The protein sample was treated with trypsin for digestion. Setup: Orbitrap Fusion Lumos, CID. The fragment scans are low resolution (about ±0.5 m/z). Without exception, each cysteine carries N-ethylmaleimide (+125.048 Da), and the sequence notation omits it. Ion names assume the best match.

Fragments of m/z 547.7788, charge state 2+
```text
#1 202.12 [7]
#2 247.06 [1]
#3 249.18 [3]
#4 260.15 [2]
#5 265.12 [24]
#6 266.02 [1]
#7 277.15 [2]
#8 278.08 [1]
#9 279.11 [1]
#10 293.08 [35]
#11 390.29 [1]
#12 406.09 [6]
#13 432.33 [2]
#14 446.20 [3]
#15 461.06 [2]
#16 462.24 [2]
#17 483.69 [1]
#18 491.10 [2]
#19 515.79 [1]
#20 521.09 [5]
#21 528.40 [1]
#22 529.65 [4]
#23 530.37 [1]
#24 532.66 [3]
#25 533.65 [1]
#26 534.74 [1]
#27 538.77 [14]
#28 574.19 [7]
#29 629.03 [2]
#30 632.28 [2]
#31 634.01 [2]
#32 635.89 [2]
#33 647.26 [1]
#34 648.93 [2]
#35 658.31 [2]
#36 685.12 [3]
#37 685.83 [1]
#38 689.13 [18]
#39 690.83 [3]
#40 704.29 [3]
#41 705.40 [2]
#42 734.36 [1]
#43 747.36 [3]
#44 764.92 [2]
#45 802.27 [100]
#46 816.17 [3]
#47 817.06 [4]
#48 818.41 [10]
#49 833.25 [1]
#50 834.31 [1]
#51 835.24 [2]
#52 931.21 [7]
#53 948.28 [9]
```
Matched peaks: 446.20: y3, 574.19: y4, 689.13: y5, 802.27: y6, 293.08: b2, 406.09: b3, 521.09: b4, 948.28: b7, 265.12: a2, 538.77: parent-H2O^2
First choice: YELDQWLK
ID confidence: very strong, 99%
Chemical formula: C52H75N11O15; Calculated monoisotopic mass: 1093.5444 Da; Explained intensity: 69%; Bond coverage: 5 of 7; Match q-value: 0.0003; Order not shown by the fragments: Y1-E2, W6-L7